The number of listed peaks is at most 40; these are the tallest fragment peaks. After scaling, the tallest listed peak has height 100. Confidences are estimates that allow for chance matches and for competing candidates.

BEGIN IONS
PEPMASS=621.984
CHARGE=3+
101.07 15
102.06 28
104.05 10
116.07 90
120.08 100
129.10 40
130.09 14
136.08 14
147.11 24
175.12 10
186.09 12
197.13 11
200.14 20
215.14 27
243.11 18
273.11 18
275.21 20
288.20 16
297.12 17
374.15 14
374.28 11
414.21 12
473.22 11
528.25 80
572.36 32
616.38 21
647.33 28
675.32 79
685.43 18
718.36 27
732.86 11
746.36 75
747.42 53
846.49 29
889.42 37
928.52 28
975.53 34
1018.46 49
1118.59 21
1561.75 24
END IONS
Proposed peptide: RQENFAE[Methyl]EVMNQVKK
Reliability: fairly confident, 90%
Formula: C79H130N24O26S | Organism: Bacillus subtilis
Ions assigned: {"101.07": "Imm-Q", "102.06": "Imm-E", "104.05": "Imm-M", "120.08": "Imm-F", "129.10": "y1-H2O", "130.09": "y1-NH3", "147.11": "y1", "243.11": "internal NQ", "273.11": "internal E[Methyl]E", "275.21": "y2", "374.15": "internal MNQ", "374.28": "y3", "414.21": "b3", "473.22": "internal VMNQ", "528.25": "b4", "616.38": "y5", "647.33": "a5", "675.32": "b5", "718.36": "a6", "746.36": "b6", "747.42": "y6", "846.49": "y7", "889.42": "b7", "975.53": "y8", "1018.46": "b8", "1118.59": "y9"}

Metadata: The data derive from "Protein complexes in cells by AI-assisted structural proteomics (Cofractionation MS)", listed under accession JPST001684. The sample was taken from Bacillus subtilis subsp. subtilis str. 168. Recorded for this sample: strain: 168. Proteins were cut into peptides with trypsin. MS used: Q Exactive.